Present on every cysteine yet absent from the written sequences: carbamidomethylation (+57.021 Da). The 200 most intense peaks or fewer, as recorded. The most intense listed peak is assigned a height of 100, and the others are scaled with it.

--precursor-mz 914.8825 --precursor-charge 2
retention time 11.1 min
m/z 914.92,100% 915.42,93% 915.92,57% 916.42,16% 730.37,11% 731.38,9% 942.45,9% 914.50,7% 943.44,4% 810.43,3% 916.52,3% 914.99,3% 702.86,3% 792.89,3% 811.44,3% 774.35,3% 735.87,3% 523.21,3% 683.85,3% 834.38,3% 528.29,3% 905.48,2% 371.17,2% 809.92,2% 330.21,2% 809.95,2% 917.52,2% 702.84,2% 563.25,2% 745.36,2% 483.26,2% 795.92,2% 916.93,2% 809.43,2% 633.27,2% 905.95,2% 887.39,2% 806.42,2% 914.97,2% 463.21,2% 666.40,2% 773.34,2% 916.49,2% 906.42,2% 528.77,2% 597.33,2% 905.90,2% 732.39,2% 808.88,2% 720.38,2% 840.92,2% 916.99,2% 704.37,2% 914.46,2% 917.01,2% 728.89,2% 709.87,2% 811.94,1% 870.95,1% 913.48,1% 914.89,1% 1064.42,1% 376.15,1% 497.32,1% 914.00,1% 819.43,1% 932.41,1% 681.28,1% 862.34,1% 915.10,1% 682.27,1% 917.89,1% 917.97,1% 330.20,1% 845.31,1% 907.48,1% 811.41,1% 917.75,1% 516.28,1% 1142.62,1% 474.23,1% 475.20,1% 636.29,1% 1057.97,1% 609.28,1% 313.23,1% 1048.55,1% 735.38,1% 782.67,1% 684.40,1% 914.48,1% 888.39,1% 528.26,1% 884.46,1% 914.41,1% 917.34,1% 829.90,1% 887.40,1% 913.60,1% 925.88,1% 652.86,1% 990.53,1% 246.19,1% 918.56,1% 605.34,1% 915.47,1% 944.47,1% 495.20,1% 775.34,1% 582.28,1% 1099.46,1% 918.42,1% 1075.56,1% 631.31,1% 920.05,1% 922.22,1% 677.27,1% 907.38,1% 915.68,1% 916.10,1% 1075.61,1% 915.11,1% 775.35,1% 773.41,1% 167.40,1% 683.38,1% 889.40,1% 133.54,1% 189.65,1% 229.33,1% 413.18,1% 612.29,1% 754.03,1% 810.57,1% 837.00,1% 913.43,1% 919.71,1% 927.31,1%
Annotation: 246.19 = y2 +AR, 633.27 = y5 +EEE, 730.37 = y6 +P, 845.31 = y7 +D, 942.45 = y8 +P, 523.21 = b4, 636.29 = b5 +L, 773.34 = b6 +H, 887.39 = b7 +N, 1099.46 = b9 +PD, 495.20 = a4, 745.36 = a6, 905.95 = precursor-H2O^2, 943.44 = y8 13C
Peptide candidates: {"EDDYLHNPDPEEEAR": "99%"}
Modifications: none
Formula: C76H109N21O32
Calculated monoisotopic mass: 1827.7548 Da
Precursor error: -2.4 ppm
Explained intensity: 9%
Cleavages seen: 8 of 14
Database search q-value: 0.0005
Protein: Beta-glucan synthesis-associated protein KRE6 (KRE6, P32486)
Location: 218-232
Specificity: one end was not made by the enzyme

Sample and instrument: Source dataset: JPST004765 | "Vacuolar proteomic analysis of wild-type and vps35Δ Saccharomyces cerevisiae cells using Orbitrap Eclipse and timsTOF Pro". Sample organism: Saccharomyces cerevisiae. Sample details: strain: BY4741; material: isolated vacuoles; genotype: vps35 deletion; time: stationary phase. The proteins had been digested by trypsin. Fragment m/z values are accurate only to about 0.5.